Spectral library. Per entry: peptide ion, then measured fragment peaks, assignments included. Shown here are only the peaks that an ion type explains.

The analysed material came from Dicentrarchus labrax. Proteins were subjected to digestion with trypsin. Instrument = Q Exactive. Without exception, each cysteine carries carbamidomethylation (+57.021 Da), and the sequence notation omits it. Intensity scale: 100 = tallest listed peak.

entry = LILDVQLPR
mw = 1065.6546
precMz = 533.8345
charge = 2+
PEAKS
84.045 4 = imm(Q-NH3)
86.097 100 = imm(L/I)
101.071 3 = imm(Q)
175.119 6 = y1
199.180 60 = a2
201.123 3 = internal LD-CO
227.175 21 = b2
228.134 3 = internal VQ
229.118 4 = internal LD
255.145 3 = y2-NH3
272.172 8 = y2
343.162 2 = internal DVQ
385.256 4 = y3
455.285 2 = b4
513.315 8 = y4
612.382 19 = y5
727.409 16 = y6
840.492 35 = y7
953.570 2 = y8
Est. probability: 99%